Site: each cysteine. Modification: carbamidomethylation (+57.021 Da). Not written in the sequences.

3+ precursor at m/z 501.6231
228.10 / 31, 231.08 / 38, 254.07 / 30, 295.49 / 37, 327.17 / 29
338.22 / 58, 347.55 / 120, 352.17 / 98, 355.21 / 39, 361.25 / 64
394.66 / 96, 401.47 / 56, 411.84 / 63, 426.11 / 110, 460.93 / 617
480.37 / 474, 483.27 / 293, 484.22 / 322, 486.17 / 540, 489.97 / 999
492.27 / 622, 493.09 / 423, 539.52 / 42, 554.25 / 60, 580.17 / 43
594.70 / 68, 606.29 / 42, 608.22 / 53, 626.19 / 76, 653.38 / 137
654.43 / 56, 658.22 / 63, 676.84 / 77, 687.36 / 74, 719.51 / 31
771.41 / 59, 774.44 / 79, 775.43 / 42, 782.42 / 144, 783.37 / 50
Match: R[Label:13C(6)]K[Label:2H(4)]PDTIEVQQM[Oxidation]K[Label:2H(4)]
Confidence: 99%
Modifications: a heavy SILAC label on R1, a SILAC label on K2, oxidation on M11 and a SILAC label on K12 | Backbone bonds with an ion: 5 of 11 | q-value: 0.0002 | Measured neutral mass: 1501.847 Da
Ion assignments:
554.25	y4
653.38	y5
782.42	y6
361.25	b6^2
539.52	b9^2
676.84	b11^2
352.17	b6-18^2
426.11	y3 or b7^2
654.43	y5 13C
783.37	y6 13C

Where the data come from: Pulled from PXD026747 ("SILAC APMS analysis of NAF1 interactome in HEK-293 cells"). Taxonomy: Homo sapiens. Recorded for this sample: strain: Flp-In T-REx 293; material: cells; time: 3 h induction. Digestion enzyme: trypsin. MS instrument: LTQ Orbitrap Elite. Fragment tolerance: 0.5 m/z.